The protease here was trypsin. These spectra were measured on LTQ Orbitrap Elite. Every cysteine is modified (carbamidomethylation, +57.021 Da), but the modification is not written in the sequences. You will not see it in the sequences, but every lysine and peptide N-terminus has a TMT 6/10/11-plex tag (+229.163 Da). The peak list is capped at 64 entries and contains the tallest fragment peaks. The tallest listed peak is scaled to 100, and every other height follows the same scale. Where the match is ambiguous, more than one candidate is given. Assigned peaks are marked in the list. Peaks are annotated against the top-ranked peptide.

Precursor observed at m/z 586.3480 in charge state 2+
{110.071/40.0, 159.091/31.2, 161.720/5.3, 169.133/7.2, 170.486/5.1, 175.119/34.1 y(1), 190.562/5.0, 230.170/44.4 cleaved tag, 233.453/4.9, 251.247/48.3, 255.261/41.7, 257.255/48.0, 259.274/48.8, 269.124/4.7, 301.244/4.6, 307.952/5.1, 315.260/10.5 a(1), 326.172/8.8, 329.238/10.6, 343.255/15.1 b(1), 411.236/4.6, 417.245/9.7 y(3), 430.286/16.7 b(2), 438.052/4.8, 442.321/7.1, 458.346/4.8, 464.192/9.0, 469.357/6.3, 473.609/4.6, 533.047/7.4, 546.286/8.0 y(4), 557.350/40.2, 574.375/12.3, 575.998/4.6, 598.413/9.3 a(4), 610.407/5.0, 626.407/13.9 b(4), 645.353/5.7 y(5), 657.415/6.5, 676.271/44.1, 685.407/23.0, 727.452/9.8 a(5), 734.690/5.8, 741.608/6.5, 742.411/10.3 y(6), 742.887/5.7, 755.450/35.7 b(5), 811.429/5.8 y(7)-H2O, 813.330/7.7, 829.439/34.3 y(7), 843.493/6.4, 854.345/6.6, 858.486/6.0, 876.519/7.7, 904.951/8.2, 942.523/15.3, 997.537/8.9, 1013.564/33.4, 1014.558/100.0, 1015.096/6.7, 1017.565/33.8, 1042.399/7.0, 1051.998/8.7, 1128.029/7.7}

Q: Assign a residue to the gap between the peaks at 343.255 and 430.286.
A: The gap amounts to 87.031; the matching residue is serine (S) at residue mass 87.032.

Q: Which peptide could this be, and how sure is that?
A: ISPVELER (99%)
Apparently also in the isolation window: VLDQWAHPDRCE (3+), giving b(2) 442.321; y(3) 464.192; b(3) 557.350; y(5) 676.271; b(4) 685.407; y(6) 813.330; b(6) 942.523